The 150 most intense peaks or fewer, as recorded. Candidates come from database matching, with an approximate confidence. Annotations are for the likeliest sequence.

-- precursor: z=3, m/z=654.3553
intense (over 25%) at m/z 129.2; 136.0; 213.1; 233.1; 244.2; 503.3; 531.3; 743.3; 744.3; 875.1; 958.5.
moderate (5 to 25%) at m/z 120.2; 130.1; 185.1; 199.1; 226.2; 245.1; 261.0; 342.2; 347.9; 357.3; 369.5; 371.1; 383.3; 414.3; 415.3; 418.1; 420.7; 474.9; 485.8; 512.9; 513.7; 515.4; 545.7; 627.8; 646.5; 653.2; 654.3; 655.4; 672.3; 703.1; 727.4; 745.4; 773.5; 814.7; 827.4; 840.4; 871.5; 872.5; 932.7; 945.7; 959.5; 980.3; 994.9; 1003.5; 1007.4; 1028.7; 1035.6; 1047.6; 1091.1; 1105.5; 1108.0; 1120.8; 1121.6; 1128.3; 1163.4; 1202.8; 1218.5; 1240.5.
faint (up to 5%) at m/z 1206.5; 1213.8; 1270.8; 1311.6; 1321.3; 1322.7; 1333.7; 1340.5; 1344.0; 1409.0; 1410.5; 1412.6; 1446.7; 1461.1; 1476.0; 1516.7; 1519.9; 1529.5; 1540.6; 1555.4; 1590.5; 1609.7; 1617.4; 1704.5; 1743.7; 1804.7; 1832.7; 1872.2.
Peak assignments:
- 743.3: b6
- 136.0: immonium Y
- 744.3: b6 M+1
- 244.2: y2
- 129.2: a1 or y1-H2O
- 531.3: b4
- 958.5: y10
- 503.3: a4
- 840.4: b7
- 959.5: y10 M+1
- 871.5: y9
- 420.7: b7²⁺
- 414.3: y4
- 120.2: immonium F
- 545.7: b9²⁺
- 727.4: y7
- 418.1: b3
- 872.5: y9 M+1
- 226.2: y2-H2O
- 357.3: y3
- 1003.5: b8
- 1218.5: y12
- 1333.7: y13
- 1412.6: y14-H2O
First choice: RFNIPDPYSGSTLVGLPK, high
Mods: none; Formula: C90H141N23O26; Theoretical neutral mass: 1960.0418 Da; Error: +1.2 ppm; Cleavages seen: 11 of 17; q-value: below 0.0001; Taxon: Xenopus laevis; Neutral mass: 1960.044 Da

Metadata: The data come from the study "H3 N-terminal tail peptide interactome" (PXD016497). Source species: Xenopus laevis. Experimental condition: material: egg extract; extract: biotinylated H3.3 N-terminal tail peptide pull-down, streptavidin beads. Proteolysis was carried out with trypsin. Spectra were recorded on Orbitrap Fusion using HCD fragmentation. Fragment m/z values are accurate only to about 0.5.